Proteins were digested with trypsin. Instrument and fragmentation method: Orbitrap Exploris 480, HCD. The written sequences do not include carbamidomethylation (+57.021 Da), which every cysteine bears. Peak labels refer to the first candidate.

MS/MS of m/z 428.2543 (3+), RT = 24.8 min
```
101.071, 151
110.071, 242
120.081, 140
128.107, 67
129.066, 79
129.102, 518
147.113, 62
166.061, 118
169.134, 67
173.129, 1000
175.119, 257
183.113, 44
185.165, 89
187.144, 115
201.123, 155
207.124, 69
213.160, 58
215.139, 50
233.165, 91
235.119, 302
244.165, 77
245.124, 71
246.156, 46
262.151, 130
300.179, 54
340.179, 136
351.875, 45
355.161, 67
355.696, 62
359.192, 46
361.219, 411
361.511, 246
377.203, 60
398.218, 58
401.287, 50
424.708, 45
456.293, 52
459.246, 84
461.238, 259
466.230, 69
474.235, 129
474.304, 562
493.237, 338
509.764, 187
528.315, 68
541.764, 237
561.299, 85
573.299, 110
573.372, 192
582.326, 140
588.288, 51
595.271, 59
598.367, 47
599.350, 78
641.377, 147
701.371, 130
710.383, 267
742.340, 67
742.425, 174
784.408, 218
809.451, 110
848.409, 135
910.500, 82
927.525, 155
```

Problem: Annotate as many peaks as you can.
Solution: y1 175.12, y2 262.15, y3 361.22, y4 474.30, y5 573.37, y8 927.53, y9^2 528.32, b2 129.07, b6 582.33, b7 710.38, b7^2 355.70, b8 809.45, y2-NH3 245.12, y4-H2O 456.29, y8-NH3 910.50, a2 101.07, PEQ internal 355.16

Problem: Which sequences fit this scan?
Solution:
- AGVKPEQVLVSR [confident, 99%]

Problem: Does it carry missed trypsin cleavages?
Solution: No.